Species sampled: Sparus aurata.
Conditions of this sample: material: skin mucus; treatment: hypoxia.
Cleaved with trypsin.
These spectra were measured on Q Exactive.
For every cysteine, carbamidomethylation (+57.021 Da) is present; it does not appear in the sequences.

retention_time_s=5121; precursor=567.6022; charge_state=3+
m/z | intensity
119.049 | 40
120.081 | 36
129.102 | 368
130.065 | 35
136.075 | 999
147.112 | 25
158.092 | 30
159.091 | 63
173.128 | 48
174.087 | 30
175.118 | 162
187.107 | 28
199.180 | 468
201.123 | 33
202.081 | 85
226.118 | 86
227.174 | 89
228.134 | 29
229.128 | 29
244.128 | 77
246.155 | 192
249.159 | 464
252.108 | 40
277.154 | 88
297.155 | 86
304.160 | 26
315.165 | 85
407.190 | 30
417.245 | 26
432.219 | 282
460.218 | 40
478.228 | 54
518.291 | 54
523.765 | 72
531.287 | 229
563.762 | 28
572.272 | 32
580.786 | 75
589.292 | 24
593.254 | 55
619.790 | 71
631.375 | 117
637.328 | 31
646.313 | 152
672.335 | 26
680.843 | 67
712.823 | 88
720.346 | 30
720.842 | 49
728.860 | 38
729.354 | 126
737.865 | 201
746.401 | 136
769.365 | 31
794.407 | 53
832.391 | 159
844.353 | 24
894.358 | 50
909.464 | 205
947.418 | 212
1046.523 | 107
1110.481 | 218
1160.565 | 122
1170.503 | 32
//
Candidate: YLADKYDWDVGEAR (almost certain, 99%)
Modifications: none | Monoisotopic mass: 1699.7842 Da | Error: +0.3 ppm | Explained intensity: 53% | Bond coverage: 11 of 13 | Protein: Elongation factor 2 (EEF2, A0A671UK57) | Residues: 636-649 | Species: Sparus aurata
What each peak is:
136.075: Imm-Y
158.092: y1-NH3
159.091: Imm-W
175.118: y1
229.128: y2-NH3
244.128: internal-DK
246.155: y2
249.159: a2
277.154: b2
315.165: internal-ADK
407.190: internal-DKY
432.219: y4
478.228: internal-ADKY
531.287: y5
619.790: y10++
646.313: y6
712.823: y12++
769.365: y13++
832.391: y7
947.418: y8
1110.481: y9
1170.503: b9
Further peaks fit a co-eluting peptide: LINSINHYDLTIER (3+, m/z 567.64): b2 227.174, y2 304.160, y3 417.245, y4 518.291, y5 631.375, y6 746.401, y7 909.464, y8 1046.523, y9 1160.565